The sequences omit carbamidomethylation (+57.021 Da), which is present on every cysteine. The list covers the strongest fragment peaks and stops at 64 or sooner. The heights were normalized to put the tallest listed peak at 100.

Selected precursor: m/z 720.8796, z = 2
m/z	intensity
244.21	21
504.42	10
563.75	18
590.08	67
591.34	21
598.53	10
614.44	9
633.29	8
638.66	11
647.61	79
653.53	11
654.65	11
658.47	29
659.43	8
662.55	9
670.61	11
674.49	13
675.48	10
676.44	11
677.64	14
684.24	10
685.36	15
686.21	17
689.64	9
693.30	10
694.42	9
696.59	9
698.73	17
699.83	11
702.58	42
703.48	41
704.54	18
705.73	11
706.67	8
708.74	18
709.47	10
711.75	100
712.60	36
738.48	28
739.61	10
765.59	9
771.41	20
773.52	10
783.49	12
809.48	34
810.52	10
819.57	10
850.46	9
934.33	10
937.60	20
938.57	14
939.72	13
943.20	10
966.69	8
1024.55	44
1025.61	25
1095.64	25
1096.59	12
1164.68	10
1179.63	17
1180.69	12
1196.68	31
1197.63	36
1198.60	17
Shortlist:
#1 FPTASQAFSFLPK, 0.99
Mods: none | Molecular formula: C70H101N15O18 | Calculated mass: 1439.7449 Da | Error: -0.2 ppm | Explained intensity: 53% | Cleavages seen: 9 of 12 | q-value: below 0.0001 | Measured neutral mass: 1439.745 Da
Explained peaks: {"244.21": "y2 +PK", "591.34": "y5 +SFL", "738.48": "y6 +F", "809.48": "y7 +A", "937.60": "y8 +Q", "1024.55": "y9 +S", "1095.64": "y10 +A", "1196.68": "y11 +T", "647.61": "y12 2+ +P", "850.46": "b8", "1197.63": "b11 +SFL", "590.08": "y11-H2O 2+", "685.36": "b7-H2O", "504.42": "y4 or b5", "1179.63": "b11-H2O or y11-NH3", "711.75": "p-H2O 2+", "739.61": "y6 13C", "810.52": "y7 13C", "938.57": "y8 13C", "1025.61": "y9 13C", "1096.59": "y10 13C", "1198.60": "b11 13C"}

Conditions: organism=Magallana gigas. Recorded for this sample: material: gill mitochondria; extract: phosphoprotein-enriched mitochondrial proteins. Digestion enzyme: trypsin. The data were collected using CID fragmentation. The fragment scans are low resolution (about ±0.5 m/z).